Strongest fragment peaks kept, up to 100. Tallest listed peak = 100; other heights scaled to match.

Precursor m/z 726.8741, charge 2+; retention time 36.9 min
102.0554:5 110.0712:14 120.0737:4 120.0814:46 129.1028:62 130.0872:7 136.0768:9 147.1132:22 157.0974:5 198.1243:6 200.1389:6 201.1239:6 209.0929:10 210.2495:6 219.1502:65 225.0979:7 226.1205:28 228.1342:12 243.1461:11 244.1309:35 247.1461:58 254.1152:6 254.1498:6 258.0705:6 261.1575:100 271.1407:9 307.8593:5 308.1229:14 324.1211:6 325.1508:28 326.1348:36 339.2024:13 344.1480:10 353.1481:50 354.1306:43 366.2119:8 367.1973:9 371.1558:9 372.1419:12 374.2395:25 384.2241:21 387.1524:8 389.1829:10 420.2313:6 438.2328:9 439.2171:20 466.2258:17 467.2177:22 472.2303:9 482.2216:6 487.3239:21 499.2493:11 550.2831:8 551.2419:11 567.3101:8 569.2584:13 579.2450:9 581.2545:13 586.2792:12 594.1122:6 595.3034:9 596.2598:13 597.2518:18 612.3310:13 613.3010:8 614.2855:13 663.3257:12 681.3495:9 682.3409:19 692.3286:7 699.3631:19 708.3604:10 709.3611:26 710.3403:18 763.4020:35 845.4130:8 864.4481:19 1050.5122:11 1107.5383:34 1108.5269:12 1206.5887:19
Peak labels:
147.1132  y1 +K
763.4020  y6
864.4481  y7 +T
1050.5122  y9 +N(+0.98)A
1107.5383  y10 +G
1206.5887  y11 +V
247.1461  b2 +VF
129.1028  y1-18
130.0872  y1-17
219.1502  a2
389.1829  internal-PYQ
102.0554  imm(E)
120.0814  imm(F)
136.0768  imm(Y)
Top candidate: VFVGN(+0.98)ATPYQVEK
Est. probability: 0.98
Mods: deamidation on N5 | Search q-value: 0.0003 | Organism: Saccharomyces cerevisiae | Observed mass: 1451.734 Da | Residues whose order the peaks leave open: V1-F2, N5-A6, P8-E12

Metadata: Origin (species): Saccharomyces cerevisiae. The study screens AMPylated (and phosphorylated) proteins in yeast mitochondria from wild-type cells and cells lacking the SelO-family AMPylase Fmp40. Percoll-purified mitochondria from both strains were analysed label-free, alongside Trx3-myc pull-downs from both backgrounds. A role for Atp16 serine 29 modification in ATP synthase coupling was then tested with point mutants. Sample conditions: material: mitochondria; genotype: fmp40 deletion; method: Orbitrap Exploris 480, DDA positive mode. The protease here was trypsin. Precursors were fragmented using HCD.